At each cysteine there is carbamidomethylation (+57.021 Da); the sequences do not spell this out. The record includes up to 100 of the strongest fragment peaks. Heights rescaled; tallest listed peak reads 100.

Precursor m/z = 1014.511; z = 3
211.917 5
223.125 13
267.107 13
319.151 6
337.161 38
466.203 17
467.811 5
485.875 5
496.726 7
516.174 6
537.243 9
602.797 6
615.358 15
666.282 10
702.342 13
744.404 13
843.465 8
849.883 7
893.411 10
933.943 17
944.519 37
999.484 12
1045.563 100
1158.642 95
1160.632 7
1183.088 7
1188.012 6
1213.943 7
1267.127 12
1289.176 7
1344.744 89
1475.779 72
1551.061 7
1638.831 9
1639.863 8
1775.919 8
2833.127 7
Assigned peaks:
y5+ 615.358
y6+ +E 744.404
y7+ +V 843.465
y8+ +T 944.519
y9+ +T 1045.563
y10+ +L 1158.642
y12+ +SV 1344.744
y13+ +M 1475.779
y14+ +Y 1638.831
y15+ +H 1775.919
b3+ +AQH 337.161
b4+ +E 466.203
b5+ +A 537.243
b6+ +E 666.282
b12++ 702.342
b3-H2O+ 319.151
b16-NH3++ 933.943
internal HE 267.107
Best hit: AQHEAEVKELMHYMSVLTTVENNLVR
Posterior probability: 0.99
Close rivals: none close
Modifications: none | Formula: C131H213N37O42S2 | Calculated monoisotopic mass: 3040.5110 Da | Intensity explained: 80% | Organism: Nitrososphaera viennensis | Order taken from the database: A1-H3, V7-M11, S15-V16, N22-R26

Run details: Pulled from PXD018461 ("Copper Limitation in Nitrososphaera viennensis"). This one is from Nitrososphaera viennensis EN76. Conditions of this sample: strain: EN76; material: cells; treatment: copper limitation (TETA chelator); time: 13 days; extract: TRIzol protein extract. The peptides come from proteins digested with trypsin. Acquired on Q Exactive Plus. Fragment m/z values are singly charged equivalents where a charge could be assigned, and as recorded otherwise.